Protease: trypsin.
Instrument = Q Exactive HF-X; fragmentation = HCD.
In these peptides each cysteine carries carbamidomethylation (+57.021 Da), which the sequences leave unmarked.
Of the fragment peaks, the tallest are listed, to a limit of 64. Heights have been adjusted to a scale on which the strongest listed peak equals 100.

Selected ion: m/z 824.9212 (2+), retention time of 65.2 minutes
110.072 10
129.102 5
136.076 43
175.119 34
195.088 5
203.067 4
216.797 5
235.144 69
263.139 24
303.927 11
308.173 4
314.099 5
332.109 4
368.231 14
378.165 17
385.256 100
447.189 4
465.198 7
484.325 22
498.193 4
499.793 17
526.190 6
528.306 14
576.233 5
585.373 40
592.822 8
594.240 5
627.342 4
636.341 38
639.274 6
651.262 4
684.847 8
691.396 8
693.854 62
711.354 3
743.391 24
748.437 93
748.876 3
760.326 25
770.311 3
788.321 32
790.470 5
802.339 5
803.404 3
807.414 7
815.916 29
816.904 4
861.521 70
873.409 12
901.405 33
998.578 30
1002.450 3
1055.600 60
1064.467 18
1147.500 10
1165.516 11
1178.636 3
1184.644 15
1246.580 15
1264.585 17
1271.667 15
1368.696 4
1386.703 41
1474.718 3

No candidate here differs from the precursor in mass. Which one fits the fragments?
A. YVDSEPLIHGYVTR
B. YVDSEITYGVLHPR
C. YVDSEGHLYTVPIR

Answer: C
Counting the matched b and y ions gives 15 for A, 15 for B and 28 for C.

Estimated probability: 99%
Interpreted peaks:
  110.072 Imm-H
  136.076 Imm-Y
  175.119 y1
  195.088 internal-GH
  203.067 internal-DS
  235.144 a2
  263.139 b2
  308.173 internal-GHL
  314.099 internal-DSE-H2O
  332.109 internal-DSE
  368.231 y3-NH3
  378.165 b3
  385.256 y3
  447.189 b4-H2O
  465.198 b4
  484.325 y4
  499.793 y8++
  528.306 y9++
  576.233 b5-H2O
  585.373 y5
  592.822 y10++
  594.240 b5
  627.342 y11-H2O++
  636.341 y11++
  651.262 b6
  684.847 y12-H2O++
  693.854 y12++
  743.391 y13++
  748.437 y6
  760.326 a7
  770.311 b7-H2O
  788.321 b7
  815.916 p-H2O++
  861.521 y7
  873.409 a8
  901.405 b8
  998.578 y8
  1055.600 y9
  1064.467 b9
  1147.500 b10-H2O
  1165.516 b10
  1184.644 y10
  1246.580 b11-H2O
  1264.585 b11
  1271.667 y11
  1368.696 y12-H2O
  1386.703 y12
  1474.718 b13